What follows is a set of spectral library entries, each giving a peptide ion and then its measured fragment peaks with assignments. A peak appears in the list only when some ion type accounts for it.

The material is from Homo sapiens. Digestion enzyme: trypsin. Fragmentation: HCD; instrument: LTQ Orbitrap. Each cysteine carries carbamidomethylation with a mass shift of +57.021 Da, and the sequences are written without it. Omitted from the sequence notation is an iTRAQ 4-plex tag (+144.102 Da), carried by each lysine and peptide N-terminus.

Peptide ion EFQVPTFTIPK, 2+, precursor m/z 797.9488
120.081 13 F immonium
145.109 12 cleaved tag
171.113 2 PT-CO internal
181.097 4 PT-H2O internal
199.107 3 PT internal
246.157 3 a1
274.152 5 b1
291.215 19 y1
370.256 12 y2-H2O
388.267 100 y2
421.220 6 b2
447.224 1 PTFT internal
501.351 3 y3
521.283 6 a3
549.278 29 b3
620.352 6 a4
648.347 19 b4
947.568 2 y7
Certainty: fairly high

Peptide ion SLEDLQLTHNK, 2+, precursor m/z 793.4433
110.071 8 H immonium
145.109 26 cleaved tag
204.146 10 a1
232.141 13 b1
291.214 40 y1
345.225 9 b2
388.230 37 y2-NH3
405.257 73 y2
446.271 11 a3
474.267 44 b3
525.287 5 y3-NH3
542.315 51 y3
589.293 100 b4
643.362 44 y4
674.381 4 a5
702.377 22 b5
756.447 24 y5
784.436 8 precursor-H2O++
784.934 15 precursor-NH3++
830.434 14 b6
Certainty: high